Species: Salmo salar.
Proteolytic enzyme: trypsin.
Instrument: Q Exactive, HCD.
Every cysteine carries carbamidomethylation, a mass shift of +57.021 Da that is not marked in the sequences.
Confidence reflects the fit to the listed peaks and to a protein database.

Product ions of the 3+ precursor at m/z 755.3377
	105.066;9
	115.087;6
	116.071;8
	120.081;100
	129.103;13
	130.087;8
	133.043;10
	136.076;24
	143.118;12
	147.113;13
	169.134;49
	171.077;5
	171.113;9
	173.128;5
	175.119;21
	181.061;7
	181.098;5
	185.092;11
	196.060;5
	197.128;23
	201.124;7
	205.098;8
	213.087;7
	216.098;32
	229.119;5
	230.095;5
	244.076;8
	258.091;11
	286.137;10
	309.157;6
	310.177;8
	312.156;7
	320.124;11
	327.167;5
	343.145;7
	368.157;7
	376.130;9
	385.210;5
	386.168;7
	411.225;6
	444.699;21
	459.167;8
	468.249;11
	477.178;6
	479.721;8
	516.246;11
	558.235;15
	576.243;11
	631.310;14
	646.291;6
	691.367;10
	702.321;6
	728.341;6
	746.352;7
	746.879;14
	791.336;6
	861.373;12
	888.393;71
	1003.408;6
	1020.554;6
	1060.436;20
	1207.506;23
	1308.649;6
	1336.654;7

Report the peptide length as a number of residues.
Its length is 20 residues.

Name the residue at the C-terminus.
Lysine (K).

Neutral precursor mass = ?
The neutral mass is 2262.991 Da, from (m/z − 1.00728) × 3.

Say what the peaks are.
147.113 -> y1, 310.177 -> y2, 411.225 -> y3, 468.249 -> y4, 631.310 -> y5, 791.336 -> y6, 888.393 -> y7, 444.699 -> y7 2+, 1003.408 -> y8, 1060.436 -> y9, 1207.506 -> y10, 702.321 -> y12 2+, 216.098 -> b2, 376.130 -> b3, 477.178 -> b4, 576.243 -> b5, 746.352 -> b7, 861.373 -> b8, 129.103 -> y1-H2O, 130.087 -> y1-NH3, 459.167 -> b4-H2O, 558.235 -> b5-H2O, 728.341 -> b7-H2O, 143.118 -> int(GL-CO), 169.134 -> int(PV-CO), 171.113 -> int(GL), 173.128 -> int(TV-CO), 185.092 -> int(DP-CO), 197.128 -> int(PV), 201.124 -> int(TV), 205.098 -> int(FG), 213.087 -> int(DP), 229.119 -> int(LD), 230.095 -> int(PC-CO), 258.091 -> int(PC), 312.156 -> int(DPV), 320.124 -> int(FGD), 385.210 -> int(VGLD), 516.246 -> int(PVFGD), 120.081 -> imm F, 133.043 -> imm C(cam), 136.076 -> imm Y

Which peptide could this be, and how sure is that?
SQCTVGLDPVFGDPCYGTYK
Reliability: 99%
Other candidates: none